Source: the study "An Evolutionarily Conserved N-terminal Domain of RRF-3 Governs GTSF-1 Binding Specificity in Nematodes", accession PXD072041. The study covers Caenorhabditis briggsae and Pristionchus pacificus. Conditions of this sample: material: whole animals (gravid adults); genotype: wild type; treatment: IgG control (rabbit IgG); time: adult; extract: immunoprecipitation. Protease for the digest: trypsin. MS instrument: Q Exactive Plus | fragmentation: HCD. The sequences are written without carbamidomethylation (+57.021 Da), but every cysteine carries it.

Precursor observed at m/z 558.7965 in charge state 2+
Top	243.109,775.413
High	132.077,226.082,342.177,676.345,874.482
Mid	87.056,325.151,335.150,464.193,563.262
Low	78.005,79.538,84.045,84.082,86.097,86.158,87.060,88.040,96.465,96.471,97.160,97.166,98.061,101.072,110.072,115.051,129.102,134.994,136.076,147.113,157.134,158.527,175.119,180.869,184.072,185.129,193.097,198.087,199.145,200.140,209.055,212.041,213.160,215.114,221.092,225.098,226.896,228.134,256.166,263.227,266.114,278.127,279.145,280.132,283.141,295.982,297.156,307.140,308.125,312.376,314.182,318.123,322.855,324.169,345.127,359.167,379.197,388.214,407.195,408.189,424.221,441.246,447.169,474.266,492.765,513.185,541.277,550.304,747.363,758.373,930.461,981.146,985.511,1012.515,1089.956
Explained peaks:
175.12 → y1 +R
335.15 → y2 +C
464.19 → y3 +E
563.26 → y4 +V
676.35 → y5 +L
775.41 → y6 +V
388.21 → y6++
874.48 → y7 +V
243.11 → b2 +NQ
342.18 → b3 +V
441.25 → b4 +V
318.12 → y2-NH3
447.17 → y3-NH3
985.51 → y8-NH3
492.77 → y8-H2O++
225.10 → b2-H2O
226.08 → b2-NH3
324.17 → b3-H2O
325.15 → b3-NH3
424.22 → b4-NH3
87.06 → a1
215.11 → a2
314.18 → a3
199.15 → int VV
200.14 → int QV-CO
213.16 → int VL
228.13 → int QV
84.05 → immonium E-H2O
86.10 → immonium L/I
101.07 → immonium Q
Proposed sequence: NQVVLVECR (confidence 0.99)
Calculated mass: 1115.5757 Da
Mass error: +2.4 ppm
Backbone bonds with an ion: 7 of 8
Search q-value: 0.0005
Source protein: Nkb-3 (WBGene00089618, A0A2A6BG96)
Protein positions: 278-286
Residues whose order the peaks leave open: N1-Q2